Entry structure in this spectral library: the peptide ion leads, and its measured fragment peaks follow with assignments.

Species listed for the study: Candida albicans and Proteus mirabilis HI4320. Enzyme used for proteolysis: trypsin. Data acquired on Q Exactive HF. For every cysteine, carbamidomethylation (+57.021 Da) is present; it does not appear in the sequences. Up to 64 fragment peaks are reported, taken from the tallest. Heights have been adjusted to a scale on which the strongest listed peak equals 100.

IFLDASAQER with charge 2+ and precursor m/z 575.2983
120.081:52 imm(F)
129.102:24
130.086:26
136.076:37
147.113:29
157.109:5 y1-H2O
159.077:3
169.133:24
171.113:6
175.119:16 y1
176.082:5
183.149:17
185.165:6
195.088:8
197.129:18
201.123:5
211.144:6
221.104:21
229.119:5
233.165:47 a2
235.146:4
249.098:50
260.198:9
261.159:15 b2
266.161:6
267.115:4
268.167:12
284.172:7
305.182:3
320.169:3
341.192:9
348.167:29
353.254:3
360.193:8
376.187:5 int(FLD)
398.168:3
432.220:3 y3
440.262:4
445.218:6 y8++
489.213:4
503.254:4 y4
506.236:24
516.296:4
517.300:4
544.291:14
590.299:12
642.370:4
661.325:27 y6
705.374:4
716.342:3
760.323:7
766.342:3
770.418:3
776.354:28 y7
777.353:100
802.419:4
854.400:10
889.439:30 y8
918.383:4
919.427:3
940.515:5
953.467:3
975.526:5
1036.518:5 y9
Match confidence: confident

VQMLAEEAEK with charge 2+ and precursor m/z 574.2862
120.081:52
129.066:23
129.102:100 y1-H2O
130.086:69 y1-NH3
136.062:74
136.076:57
141.066:14
143.118:28
144.665:11
147.113:80 y1
152.058:73
152.069:19
155.713:11
158.093:24
167.082:14
169.098:12
171.112:15
175.120:93
183.113:19
194.081:20
197.128:28
200.140:24 a2
201.086:31
201.124:24
209.104:29
211.108:53 b2-NH3
215.139:78
216.098:19
217.138:26
217.270:24
225.122:16
228.134:84 b2
235.119:24
235.720:12
242.149:15
243.133:24
246.182:22
258.146:27 y2-H2O
262.151:13
301.187:14
302.796:26
312.116:14
315.168:23
329.181:15 y3-H2O
330.129:21 int(AEE)
330.748:15
347.190:31 y3
359.174:18 b3
476.237:30 y4
512.707:14
540.285:16
549.298:35
576.295:15
605.278:15 y5
664.328:48
665.320:17
676.311:30 y6
754.385:14
775.349:22
789.397:28 y7
792.381:40
872.682:14
905.473:24
920.434:41 y8
Match confidence: confident

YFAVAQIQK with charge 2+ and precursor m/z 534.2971
120.081:50 imm(F)
129.066:3
129.102:22 y1-H2O
130.086:6 y1-NH3
136.076:100 imm(Y)
143.118:10 int(AV-CO)
147.113:8 y1
157.134:2
158.092:3
159.077:2
159.092:2
171.077:3
171.112:10 int(AV)
173.128:4
175.119:5
183.149:2
185.092:4
185.165:3
186.124:9
187.144:5
191.118:2 int(FA-CO)
195.075:2
197.128:4
200.103:17 int(AQ)
211.143:2
213.085:2
215.139:2
216.462:3
219.112:4 int(FA)
225.123:2
226.120:2
226.153:2
230.114:3
239.150:3
240.134:3
242.149:11 int(QI)
244.165:5
257.162:8 y2-H2O
258.144:13 y2-NH3
259.177:4
260.196:2
268.166:2
275.171:9 y2
283.144:51 a2
287.170:2
299.171:7 int(VAQ)
311.139:18 b2
313.187:6 int(AQI)
318.181:3 int(FAV)
326.171:2
370.207:9 int(QIQ)
382.174:5 b3
388.256:9 y3
429.281:2
455.297:2
483.291:4
498.302:2 y4-H2O
499.285:3 y4-NH3
516.313:3 y4
587.355:11 y5
617.356:5
686.413:6 y6
757.455:13 y7
1056.562:2
Match confidence: confident

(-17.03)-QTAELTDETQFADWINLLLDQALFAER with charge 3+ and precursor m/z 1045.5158
120.081:22 imm(F)
129.102:6
130.065:7
136.075:6
159.091:39 imm(W)
175.119:42 y1
184.060:6
195.076:8 b2-H2O
200.139:10 int(IN-CO)
201.087:94 int(AE)
215.138:16 int(LT)
217.082:9 int(TD)
228.135:15 int(IN)
230.113:11 int(TQ)
238.118:28
243.133:6 int(EL)
244.092:6 int(DQ)
245.076:5 int(DE)
266.112:29 b3-H2O
268.162:8
274.117:9 int(DW-CO)
284.126:20 b3
302.112:9 int(DW)
304.161:14 y2
314.169:13 int(AEL)
315.129:6 int(DQA)
326.169:8
334.138:6 int(FAD)
341.217:13 int(INL)
346.123:12 int(TDE)
359.159:6
373.149:6 int(ADW)
375.199:29 y3
385.170:16 a4
413.166:100 b4
428.212:6 int(LDQA)
429.159:7
447.172:7 int(TDET)
459.208:8 int(ELTD)
480.243:10
522.265:50 y4
526.249:28 b5
527.246:7
609.281:15 b6-H2O
627.300:29 b6
635.351:28 y5
642.326:5
706.389:23 y6
724.310:5 b7-H2O
817.410:11 y7-NH3
834.447:44 y7
853.354:5 b8-H2O
949.473:60 y8
954.401:6 b9-H2O
1062.556:58 y9
1175.645:38 y10
1177.639:10
1288.706:7
1402.761:30 y12
1404.752:12
1515.851:12 y13
1701.903:6
1817.947:6
1887.967:5
Match confidence: confident